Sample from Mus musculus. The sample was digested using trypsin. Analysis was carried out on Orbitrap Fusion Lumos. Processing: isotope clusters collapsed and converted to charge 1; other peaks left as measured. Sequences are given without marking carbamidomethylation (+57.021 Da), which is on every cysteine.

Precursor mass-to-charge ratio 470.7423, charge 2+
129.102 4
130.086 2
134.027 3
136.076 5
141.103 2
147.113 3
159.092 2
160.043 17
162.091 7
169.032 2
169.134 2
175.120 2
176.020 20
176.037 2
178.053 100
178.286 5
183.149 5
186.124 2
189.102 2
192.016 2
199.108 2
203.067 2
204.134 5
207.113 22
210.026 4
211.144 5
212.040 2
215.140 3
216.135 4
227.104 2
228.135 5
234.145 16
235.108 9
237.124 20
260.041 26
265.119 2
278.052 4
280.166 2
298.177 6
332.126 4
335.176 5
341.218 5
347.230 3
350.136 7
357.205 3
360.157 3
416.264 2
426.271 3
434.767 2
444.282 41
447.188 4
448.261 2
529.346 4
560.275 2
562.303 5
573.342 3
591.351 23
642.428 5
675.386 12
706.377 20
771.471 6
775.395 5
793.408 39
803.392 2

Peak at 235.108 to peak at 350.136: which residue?
A residue mass of 115.027, that of aspartate (D), matches the observed gap of 115.028.

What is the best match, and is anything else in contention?
1. FSDFPLSK | 99%

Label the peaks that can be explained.
y1+ +K = 147.11; y2+ +S = 234.15; y3+ +L = 347.23; y4+ +P = 444.28; y5+ +F = 591.35; y6+ +D = 706.38; y7+ +S = 793.41; b2+ +FS = 235.11; b3+ +D = 350.14; y1-H2O+ = 129.10; y1-NH3+ = 130.09; y2-H2O+ = 216.14; y4-H2O+ = 426.27; y5-H2O+ = 573.34; y7-H2O+ = 775.40; b3-H2O+ = 332.13; a2+ = 207.11; int PLS-H2O = 280.17; int PLS = 298.18; int DFP = 360.16; int SDFP = 447.19

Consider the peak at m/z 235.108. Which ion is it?
You are looking at b2+ at m/z 235.108, which corresponds to the first 2 residues (FS), charge 1+.

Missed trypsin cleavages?
No.

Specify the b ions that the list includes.
b2 and b3.

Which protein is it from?
Probable ATP-dependent RNA helicase DDX10 (Ddx10, Q80Y44), residues 71 to 78.